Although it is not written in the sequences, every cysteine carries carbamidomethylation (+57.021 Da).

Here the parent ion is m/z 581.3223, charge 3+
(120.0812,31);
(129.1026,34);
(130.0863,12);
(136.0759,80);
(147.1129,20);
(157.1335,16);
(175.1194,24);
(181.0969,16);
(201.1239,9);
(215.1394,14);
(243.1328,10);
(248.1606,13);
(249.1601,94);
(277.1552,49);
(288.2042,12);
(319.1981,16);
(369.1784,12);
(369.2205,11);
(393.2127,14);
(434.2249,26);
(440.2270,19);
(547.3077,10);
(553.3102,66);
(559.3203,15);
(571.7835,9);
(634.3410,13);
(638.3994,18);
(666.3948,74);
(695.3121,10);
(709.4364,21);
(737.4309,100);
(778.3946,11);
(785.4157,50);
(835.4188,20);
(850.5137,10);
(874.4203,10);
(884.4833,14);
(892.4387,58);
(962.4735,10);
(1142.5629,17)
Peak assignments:
mz,ion
129.10,y1-H2O
130.09,y1-NH3
147.11,y1
201.12,internal SI
248.16,y2
277.16,b5(2+)
319.20,y3
369.22,b7(2+)
434.22,y4
440.23,b4
547.31,y5
553.31,b5
634.34,y6
638.40,a6
666.39,b6
709.44,a7
737.43,b7
778.39,y8
835.42,y9
850.51,b8
874.42,y10-H2O
892.44,y10
Potential peptides:
1. RPDALIALGGGSSIDATK (prob. 99%)
Modified residues: none | Molecular formula: C74H128N22O26 | Mass error: +4.6 ppm | Explained intensity: 58% | Bond coverage: 13 of 17

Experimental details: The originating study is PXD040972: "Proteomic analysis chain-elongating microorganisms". Sample details: organism: Clostridium kluyveri-dominated enrichment culture; material: cell pellet; medium: mineral medium. Digestion protease: trypsin. Instrument = Q Exactive; fragmentation = HCD.